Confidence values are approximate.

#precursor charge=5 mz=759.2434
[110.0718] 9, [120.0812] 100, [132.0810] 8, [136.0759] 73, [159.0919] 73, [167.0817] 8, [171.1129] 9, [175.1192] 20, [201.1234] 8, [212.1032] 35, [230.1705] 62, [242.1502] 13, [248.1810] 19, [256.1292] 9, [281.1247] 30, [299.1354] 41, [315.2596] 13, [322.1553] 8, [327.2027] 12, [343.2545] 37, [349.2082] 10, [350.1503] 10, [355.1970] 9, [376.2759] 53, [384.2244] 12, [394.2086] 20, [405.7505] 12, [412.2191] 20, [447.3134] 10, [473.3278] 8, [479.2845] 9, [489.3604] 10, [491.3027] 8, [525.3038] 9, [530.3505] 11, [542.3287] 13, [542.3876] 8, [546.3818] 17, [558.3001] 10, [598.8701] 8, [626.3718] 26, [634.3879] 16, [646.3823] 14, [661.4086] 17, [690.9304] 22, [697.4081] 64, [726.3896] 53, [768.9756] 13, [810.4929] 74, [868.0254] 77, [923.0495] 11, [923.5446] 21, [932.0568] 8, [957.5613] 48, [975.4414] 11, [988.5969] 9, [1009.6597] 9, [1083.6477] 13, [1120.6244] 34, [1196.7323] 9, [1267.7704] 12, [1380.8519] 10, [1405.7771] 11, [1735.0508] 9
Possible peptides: {"[TMT6plex]-IPGEALFYWVPNSIIQPTGVLAIK[TMT6plex]PAPATNR": "99%"}
Precursor mass error: +6.9 ppm; Explained intensity: 80%; Cleavages seen: 18 of 30; From protein: Uncharacterized protein (Synpcc7942_0575, Q31QR2); Taxon: Synechococcus elongatus; Observed mass: 3791.181 Da
Fragment assignments: 120.08: imm F | 136.08: imm Y | 159.09: imm W | 175.12: y1 | 201.12: int SI | 212.10: int PN | 230.17: cleaved tag | 242.15: int IQ | 256.13: int PTG | 281.12: int PNS-18 | 299.14: int PNS | 315.26: a1 | 322.16: int YW-28 | 343.25: b1 | 350.15: int YW | 355.20: int PTGV | 412.22: int PNSI | 525.30: int PNSII | 542.33: y8^2+ | 542.39: int AIK[TMT6plex] | 558.30: y5 | 598.87: y9^2+ | 626.37: b4 | 634.39: y10^2+ | 690.93: y11^2+ | 697.41: b5 | 726.39: y7 | 768.98: y13^2+ | 810.49: b6 | 868.03: y15^2+ | 923.05: y16-18^2+ | 923.54: y16-17^2+ | 932.06: y16^2+ | 957.56: b7 | 988.60: y17^2+ | 1083.65: y8 | 1120.62: b8 | 1196.73: y9 | 1267.77: y10 | 1380.85: y11 | 1405.78: b10 | 1735.05: y15

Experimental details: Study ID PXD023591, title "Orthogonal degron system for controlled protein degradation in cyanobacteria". The biological source of the sample is Synechococcus elongatus PCC 7942 = FACHB-805. The study installs and optimizes an orthogonal degron system for inducible, controlled protein degradation in the cyanobacterium Synechococcus elongatus PCC 7942. Proteome-wide effects were assessed by TMT-labelled quantitative proteomics comparing uninduced cultures with cultures induced for 2 h and 4 h, three replicates each, all multiplexed in one run. Sample conditions: strain: PCC 7942; method: TMT labelling, nanoLC-MS/MS Q Exactive HF-X, HCD DDA; mixed conditions: uninduced, 2 h induced, 4 h induced degron system (3 replicates each). Digest: trypsin.